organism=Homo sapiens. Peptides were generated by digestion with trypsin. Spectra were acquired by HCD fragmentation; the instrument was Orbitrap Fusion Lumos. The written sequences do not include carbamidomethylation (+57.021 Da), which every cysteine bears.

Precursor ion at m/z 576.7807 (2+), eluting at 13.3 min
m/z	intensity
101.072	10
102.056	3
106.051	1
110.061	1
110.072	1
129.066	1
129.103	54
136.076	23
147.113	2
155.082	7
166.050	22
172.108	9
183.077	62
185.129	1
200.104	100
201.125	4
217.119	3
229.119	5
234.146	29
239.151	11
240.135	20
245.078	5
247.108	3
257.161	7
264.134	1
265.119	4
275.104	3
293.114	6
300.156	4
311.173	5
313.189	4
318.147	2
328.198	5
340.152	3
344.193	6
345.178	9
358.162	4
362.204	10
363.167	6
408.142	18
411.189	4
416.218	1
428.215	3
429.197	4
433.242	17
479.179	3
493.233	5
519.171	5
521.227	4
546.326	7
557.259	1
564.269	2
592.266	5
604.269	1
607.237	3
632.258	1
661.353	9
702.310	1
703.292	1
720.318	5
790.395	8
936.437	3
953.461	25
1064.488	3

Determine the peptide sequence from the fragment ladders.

Taking the precursor at m/z 576.7807 with its charge of 2+, we get a neutral mass of 1151.547 Da.

Stepping through the y ions from the C-terminus, beginning from water plus a proton (19.018):
y1 106.051: +87.033 = S
y2 234.146: +128.095 = K
y3 362.204: +128.058 = Q
y4 433.242: +71.038 = A
y5 546.326: +113.084 = L/I
y6 661.353: +115.027 = D
y7 790.395: +129.042 = E
y8 953.461: +163.066 = Y
From the last y ion up to MH+: 199.09 = a gap (could be A + Q, in either order)

b series, read from the N-terminus, beginning at a proton (1.007):
b2 200.104: +199.097 = a gap (could be A + Q, in either order)
b3 363.167: +163.063 = Y
b5 607.237: +244.070 = a gap (could be D + E, or M(+15.99) + P, in either order)
b6 720.318: +113.081 = L/I

Sequence with mass gaps: [gap 199.097]YEDLAQKS. I and L are not distinguished.

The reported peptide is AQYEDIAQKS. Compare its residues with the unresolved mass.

199.097 = AQ (calculated 199.096)
The peptide's calculated mass is 1151.546 Da.

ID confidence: 99%
Peak labels:
m/z 101.072: Imm-Q
m/z 102.056: Imm-E
m/z 106.051: y_1
m/z 136.076: Imm-Y
m/z 172.108: a_2
m/z 183.077: b_2-NH3
m/z 185.129: int IA
m/z 200.104: b_2
m/z 201.125: int DI-CO
m/z 217.119: y_2-NH3
m/z 229.119: int DI
m/z 234.146: y_2
m/z 245.078: int ED
m/z 257.161: int QK
m/z 265.119: int YE-CO
m/z 275.104: int YE-H2O
m/z 293.114: int YE
m/z 300.156: int DIA
m/z 313.189: int IAQ
m/z 328.198: int AQK
m/z 340.152: int EDI-H2O
m/z 344.193: y_3-H2O
m/z 345.178: y_3-NH3
m/z 358.162: int EDI
m/z 362.204: y_3
m/z 363.167: b_3
m/z 408.142: int YED
m/z 416.218: y_4-NH3
m/z 428.215: int DIAQ
m/z 429.197: int EDIA
m/z 433.242: y_4
m/z 521.227: int YEDI
m/z 546.326: y_5
m/z 607.237: b_5
m/z 661.353: y_6
m/z 702.310: b_6-H2O
m/z 703.292: b_6-NH3
m/z 720.318: b_6
m/z 790.395: y_7
m/z 936.437: y_8-NH3
m/z 953.461: y_8
m/z 1064.488: y_9-NH3